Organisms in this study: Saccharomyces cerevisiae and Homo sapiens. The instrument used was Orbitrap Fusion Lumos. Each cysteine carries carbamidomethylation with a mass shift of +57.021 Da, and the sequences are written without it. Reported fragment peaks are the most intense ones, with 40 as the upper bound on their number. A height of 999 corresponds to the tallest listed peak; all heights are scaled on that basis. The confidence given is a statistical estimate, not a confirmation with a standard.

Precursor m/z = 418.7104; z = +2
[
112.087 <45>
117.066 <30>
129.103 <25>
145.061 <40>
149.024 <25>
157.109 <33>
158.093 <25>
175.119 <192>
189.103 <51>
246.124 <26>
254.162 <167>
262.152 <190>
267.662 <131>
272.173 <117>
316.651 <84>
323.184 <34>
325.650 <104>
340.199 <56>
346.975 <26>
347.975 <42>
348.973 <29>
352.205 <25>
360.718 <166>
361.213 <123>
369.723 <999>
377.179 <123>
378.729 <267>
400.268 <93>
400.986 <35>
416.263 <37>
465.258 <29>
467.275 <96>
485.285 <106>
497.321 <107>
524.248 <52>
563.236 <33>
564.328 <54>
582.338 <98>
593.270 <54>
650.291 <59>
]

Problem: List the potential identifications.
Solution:
- RGLGT(ph)PR | 99%

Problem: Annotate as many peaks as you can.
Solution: {"112.087": "imm(R-NH3)", "157.109": "y1-H2O", "158.093": "y1-NH3", "175.119": "y1", "254.162": "y2-H2O", "272.173": "y2", "369.723": "p-H3PO4^2", "467.275": "b5-H3PO4", "564.328": "b6-H3PO4", "582.338": "y6-H3PO4"}

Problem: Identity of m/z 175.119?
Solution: m/z 175.119 is y1: the last residue (R), charge 1+.

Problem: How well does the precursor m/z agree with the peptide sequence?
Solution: Theoretical m/z = 418.7106, thus error = -0.4 ppm.

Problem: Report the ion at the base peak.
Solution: That peak, m/z 369.723, is p-H3PO4^2: the whole peptide after loss of phosphoric acid.

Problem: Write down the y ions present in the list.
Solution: y1 and y2.